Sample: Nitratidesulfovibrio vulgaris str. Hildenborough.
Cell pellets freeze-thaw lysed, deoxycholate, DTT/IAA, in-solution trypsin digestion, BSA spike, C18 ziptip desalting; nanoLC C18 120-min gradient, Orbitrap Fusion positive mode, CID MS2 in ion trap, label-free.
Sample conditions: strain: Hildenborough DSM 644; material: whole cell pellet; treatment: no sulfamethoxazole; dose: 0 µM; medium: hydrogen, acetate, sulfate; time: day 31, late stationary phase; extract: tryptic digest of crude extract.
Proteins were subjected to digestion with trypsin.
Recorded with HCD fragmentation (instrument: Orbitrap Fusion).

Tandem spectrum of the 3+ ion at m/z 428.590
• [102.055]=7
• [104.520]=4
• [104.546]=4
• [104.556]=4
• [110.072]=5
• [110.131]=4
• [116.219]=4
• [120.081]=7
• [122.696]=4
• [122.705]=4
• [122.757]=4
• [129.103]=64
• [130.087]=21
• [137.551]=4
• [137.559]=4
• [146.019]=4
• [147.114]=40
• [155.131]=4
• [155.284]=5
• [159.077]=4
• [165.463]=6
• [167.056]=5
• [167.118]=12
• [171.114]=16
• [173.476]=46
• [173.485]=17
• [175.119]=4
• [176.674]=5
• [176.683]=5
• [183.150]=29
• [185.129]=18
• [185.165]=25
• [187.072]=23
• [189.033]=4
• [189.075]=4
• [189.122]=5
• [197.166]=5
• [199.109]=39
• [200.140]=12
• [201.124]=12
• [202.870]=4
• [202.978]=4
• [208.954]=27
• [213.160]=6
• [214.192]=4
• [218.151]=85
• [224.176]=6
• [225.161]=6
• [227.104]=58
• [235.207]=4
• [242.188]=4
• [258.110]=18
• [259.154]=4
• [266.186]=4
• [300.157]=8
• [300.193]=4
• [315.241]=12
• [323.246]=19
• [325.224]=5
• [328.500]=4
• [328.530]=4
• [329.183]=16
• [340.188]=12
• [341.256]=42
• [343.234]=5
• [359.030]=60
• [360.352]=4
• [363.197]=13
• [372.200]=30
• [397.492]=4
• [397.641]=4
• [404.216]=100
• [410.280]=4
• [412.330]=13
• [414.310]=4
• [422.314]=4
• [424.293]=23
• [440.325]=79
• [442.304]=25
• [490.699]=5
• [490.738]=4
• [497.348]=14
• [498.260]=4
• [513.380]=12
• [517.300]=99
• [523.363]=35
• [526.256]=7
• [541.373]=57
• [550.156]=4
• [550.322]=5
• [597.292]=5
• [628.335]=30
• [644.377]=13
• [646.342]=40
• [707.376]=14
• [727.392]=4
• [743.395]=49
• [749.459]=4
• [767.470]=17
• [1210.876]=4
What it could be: {"KLVVTPEIGEAK": 0.99}
Chemical formula: C58H102N14O18; Calculated mass: 1282.7497 Da; Share of listed intensity explained: 70%; Protein match: DNA-directed RNA polymerase subunit beta' (rpoC, Q727C6); Position in protein: 1163-1174; Observed mass: 1282.748 Da; Order not fixed by the main ion series: K1-L2, G9-E10
Labelled peaks:
m/z 102.055: immonium E
m/z 129.103: y(1)-H2O
m/z 130.087: y(1)-NH3
m/z 147.114: y(1)
m/z 159.077: internal-GE-CO
m/z 171.114: internal-IG
m/z 185.165: internal-LV-CO
m/z 187.072: internal-GE
m/z 199.109: internal-TP
m/z 200.140: y(2)-H2O
m/z 201.124: y(2)-NH3
m/z 213.160: internal-LV
m/z 214.192: a(2)
m/z 218.151: y(2)
m/z 224.176: b(2)-H2O
m/z 225.161: b(2)-NH3
m/z 227.104: internal-PE
m/z 242.188: b(2)
m/z 258.110: internal-GEA
m/z 259.154: y(5) 2+
m/z 300.157: internal-EIG
m/z 300.193: internal-VVT
m/z 323.246: b(3)-H2O
m/z 329.183: y(3)-H2O
m/z 340.188: internal-PEI
m/z 341.256: b(3)
m/z 363.197: y(7)-H2O 2+
m/z 372.200: y(7) 2+
m/z 404.216: y(4)
m/z 412.330: a(4)
m/z 422.314: b(4)-H2O
m/z 440.325: b(4)
m/z 513.380: a(5)
m/z 517.300: y(5)
m/z 523.363: b(5)-H2O
m/z 526.256: internal-PEIGE
m/z 541.373: b(5)
m/z 597.292: internal-PEIGEA
m/z 628.335: y(6)-H2O
m/z 646.342: y(6)
m/z 743.395: y(7)
m/z 749.459: b(7)-H2O
m/z 767.470: b(7)